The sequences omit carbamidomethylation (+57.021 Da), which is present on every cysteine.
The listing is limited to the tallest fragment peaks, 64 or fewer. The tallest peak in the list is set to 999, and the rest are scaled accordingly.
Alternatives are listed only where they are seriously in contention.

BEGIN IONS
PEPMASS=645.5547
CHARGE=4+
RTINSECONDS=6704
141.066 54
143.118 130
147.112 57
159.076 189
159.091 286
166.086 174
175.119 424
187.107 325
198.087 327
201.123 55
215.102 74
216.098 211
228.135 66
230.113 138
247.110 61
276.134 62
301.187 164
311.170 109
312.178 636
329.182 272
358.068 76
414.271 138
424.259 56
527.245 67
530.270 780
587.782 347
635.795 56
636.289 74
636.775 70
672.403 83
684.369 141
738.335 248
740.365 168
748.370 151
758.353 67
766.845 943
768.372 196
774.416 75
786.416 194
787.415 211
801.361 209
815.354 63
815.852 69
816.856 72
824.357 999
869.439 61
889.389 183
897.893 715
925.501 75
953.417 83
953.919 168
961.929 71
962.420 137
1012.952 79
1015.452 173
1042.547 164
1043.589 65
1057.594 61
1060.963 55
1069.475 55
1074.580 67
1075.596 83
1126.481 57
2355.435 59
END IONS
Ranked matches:
* GTGLLNTQFDGWDDYRGEIEHR	0.99
Modifications: none | Elemental formula: C112H163N33O38 | Mass error: +2.3 ppm | Cleavages seen: 14 of 21 | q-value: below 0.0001 | Source protein: Large ribosomal subunit assembly factor BipA (bipA, A0A150WCS3) | Order not fixed by the main ion series: G1-T2, N6-T7, W12-D13, Y15-R16, G17-E20
Fragment ions: 141.066 = b(2)-H2O; 159.076 = b(2); 159.091 = imm(W); 175.119 = y(1); 198.087 = b(3)-H2O; 216.098 = b(3); 228.135 = int LN; 230.113 = int TQ; 276.134 = int QF; 301.187 = a(4); 311.170 = b(4)-H2O; 312.178 = y(2); 329.182 = b(4); 424.259 = b(5)-H2O; 530.270 = y(8)++; 587.782 = y(9)++; 636.289 = y(10)-H2O++; 738.335 = y(11)++; 740.365 = y(6); 766.845 = y(12)++; 815.354 = y(13)-H2O++; 815.852 = y(13)-NH3++; 824.357 = y(13)++; 889.389 = y(14)-NH3++; 897.893 = y(14)++; 953.417 = y(15)-NH3++; 953.919 = y(15)-NH3++ isotope; 961.929 = y(15)++; 1060.963 = y(17)-NH3++; 1069.475 = y(17)++

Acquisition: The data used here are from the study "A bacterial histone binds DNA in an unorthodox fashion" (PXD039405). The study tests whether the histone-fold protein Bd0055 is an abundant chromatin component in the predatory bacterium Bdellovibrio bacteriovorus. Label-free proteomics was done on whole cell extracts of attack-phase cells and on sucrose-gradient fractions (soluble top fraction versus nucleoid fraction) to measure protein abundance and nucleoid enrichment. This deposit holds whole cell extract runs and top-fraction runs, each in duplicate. Recorded for this sample: organism: Bdellovibrio bacteriovorus; material: cells; extract: whole cell extract; method: Q Exactive, HCD, 120 min gradient. For digestion, trypsin was used. How were the ions fragmented? By HCD.